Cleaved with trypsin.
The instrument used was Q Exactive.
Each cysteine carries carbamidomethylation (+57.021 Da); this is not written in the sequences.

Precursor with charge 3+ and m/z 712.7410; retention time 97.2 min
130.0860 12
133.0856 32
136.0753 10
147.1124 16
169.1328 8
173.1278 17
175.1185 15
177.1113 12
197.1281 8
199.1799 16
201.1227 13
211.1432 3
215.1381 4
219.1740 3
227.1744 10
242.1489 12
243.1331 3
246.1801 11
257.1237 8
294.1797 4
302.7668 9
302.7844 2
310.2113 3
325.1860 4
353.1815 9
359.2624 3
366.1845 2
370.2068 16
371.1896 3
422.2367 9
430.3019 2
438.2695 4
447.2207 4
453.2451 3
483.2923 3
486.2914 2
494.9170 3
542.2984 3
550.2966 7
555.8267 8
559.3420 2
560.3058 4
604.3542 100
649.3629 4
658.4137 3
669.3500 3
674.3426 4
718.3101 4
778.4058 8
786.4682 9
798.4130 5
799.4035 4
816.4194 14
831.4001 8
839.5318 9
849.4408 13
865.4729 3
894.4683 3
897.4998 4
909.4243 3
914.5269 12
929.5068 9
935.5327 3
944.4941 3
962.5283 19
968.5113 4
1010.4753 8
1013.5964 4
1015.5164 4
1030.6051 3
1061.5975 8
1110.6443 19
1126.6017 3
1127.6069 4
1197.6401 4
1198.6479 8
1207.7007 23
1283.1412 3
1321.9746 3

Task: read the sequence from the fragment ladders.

A neutral mass of 2135.201 Da follows from the precursor at m/z 712.7410 with charge 3+.

Starting from water plus a proton (19.018), the y series reads from the C-terminus:
y1 147.1124: +128.0946 = K
y2 246.1801: +99.0677 = V
y3 359.2624: +113.0823 = L/I
y4 430.3019: +71.0395 = A
y5 559.3420: +129.0401 = E
y6 658.4137: +99.0717 = V
y7 786.4682: +128.0545 = Q
y8 914.5269: +128.0587 = Q
y9 1013.5964: +99.0695 = V
y10 1110.6443: +97.0479 = P
y11 1207.7007: +97.0564 = P
The last y ion falls 928.51 short of MH+, which corresponds to a stretch that the mass alone does not identify

The b-ion series, read from the N-terminus, with a start of 1.007 (one proton):
b2 242.1489: +241.1416 = a gap that could be L/I + Q
b3 370.2068: +128.0579 = Q
b4 483.2923: +113.0855 = L/I
b(n) 816.4194: +333.1271 = a gap that could be M(+15.99) + W
b(n) 929.5068: +113.0874 = L/I

The steps fix (241.1416 Da)QL(333.1271 Da)LPPVQQVEALVK, where a mass stands for residues that they leave open. Each L may be isoleucine.

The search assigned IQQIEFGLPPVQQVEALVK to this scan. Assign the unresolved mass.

241.1416 Da is IQ, whose residues add up to 241.143.
333.1271 Da is EFG, whose residues add up to 333.132.
Total: 2135.199 Da calculated, 2135.201 Da from the precursor.

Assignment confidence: confident, 99%
Ion assignments:
- y1-NH3, 130.0860
- y1, 147.1124
- PV-CO internal, 169.1328
- PV internal, 197.1281
- LP internal, 211.1432
- IE-CO internal, 215.1381
- b2, 242.1489
- IE internal, 243.1331
- y2, 246.1801
- QQ internal, 257.1237
- PPV internal, 294.1797
- PVQ internal, 325.1860
- b3-NH3, 353.1815
- y3, 359.2624
- b3, 370.2068
- QIE internal, 371.1896
- PPVQ internal, 422.2367
- y4, 430.3019
- IEFG internal, 447.2207
- PVQQ internal, 453.2451
- b4, 483.2923
- PPVQQ internal, 550.2966
- y10++, 555.8267
- y5, 559.3420
- y11++, 604.3542
- PPVQQV internal, 649.3629
- y6, 658.4137
- y7, 786.4682
- b7-H2O, 798.4130
- b7-NH3, 799.4035
- b7, 816.4194
- y8-NH3, 897.4998
- y8, 914.5269
- b8, 929.5068
- y9, 1013.5964
- y10, 1110.6443
- y11, 1207.7007